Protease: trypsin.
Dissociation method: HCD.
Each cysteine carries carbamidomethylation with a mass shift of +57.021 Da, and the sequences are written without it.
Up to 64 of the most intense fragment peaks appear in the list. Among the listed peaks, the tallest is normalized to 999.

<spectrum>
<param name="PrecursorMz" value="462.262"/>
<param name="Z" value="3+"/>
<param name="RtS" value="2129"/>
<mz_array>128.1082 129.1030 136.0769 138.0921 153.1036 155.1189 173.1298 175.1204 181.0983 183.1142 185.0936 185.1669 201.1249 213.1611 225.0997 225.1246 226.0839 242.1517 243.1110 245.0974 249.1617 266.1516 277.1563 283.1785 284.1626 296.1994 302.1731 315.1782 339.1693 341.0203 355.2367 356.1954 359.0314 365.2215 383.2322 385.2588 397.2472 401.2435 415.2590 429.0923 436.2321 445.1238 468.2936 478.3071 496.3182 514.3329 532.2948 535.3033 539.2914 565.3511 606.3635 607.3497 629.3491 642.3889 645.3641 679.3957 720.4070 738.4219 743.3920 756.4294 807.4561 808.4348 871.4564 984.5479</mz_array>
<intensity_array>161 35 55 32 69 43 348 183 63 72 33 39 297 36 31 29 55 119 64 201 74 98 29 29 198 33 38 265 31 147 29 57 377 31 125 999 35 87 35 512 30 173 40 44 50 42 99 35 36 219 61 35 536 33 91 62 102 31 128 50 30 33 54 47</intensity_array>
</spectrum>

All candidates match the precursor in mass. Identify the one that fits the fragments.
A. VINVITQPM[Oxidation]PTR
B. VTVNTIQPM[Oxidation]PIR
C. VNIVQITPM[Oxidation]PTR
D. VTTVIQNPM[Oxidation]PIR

Choice D, VTTVIQNPM[Oxidation]PIR. Matched b and y fragment ions: 2 for A, 7 for B, 1 for C and 14 for D.

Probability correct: 99%
Interpreted peaks:
| m/z | ion |
|---|---|
| 175.1204 | y1 |
| 385.2588 | y3 |
| 532.2948 | y4 |
| 629.3491 | y5 |
| 315.1782 | y5(2+) |
| 743.3920 | y6 |
| 871.4564 | y7 |
| 436.2321 | y7(2+) |
| 201.1249 | b2 |
| 302.1731 | b3 |
| 401.2435 | b4 |
| 514.3329 | b5 |
| 642.3889 | b6 |
| 756.4294 | b7 |
| 468.2936 | y4-CH4SO |
| 565.3511 | y5-CH4SO |
| 283.1785 | y5-CH4SO(2+) |
| 679.3957 | y6-CH4SO |
| 807.4561 | y7-CH4SO |
| 183.1142 | b2-H2O |
| 284.1626 | b3-H2O |
| 383.2322 | b4-H2O |
| 496.3182 | b5-H2O |
| 738.4219 | b7-H2O |
| 173.1298 | a2 |
| 185.1669 | internal VI-CO |
| 213.1611 | internal VI |
| 242.1517 | internal IQ |
| 243.1110 | internal QN |
| 245.0974 | internal PM[Oxidation] |
| 356.1954 | internal IQN |
| 415.2590 | internal TTVI |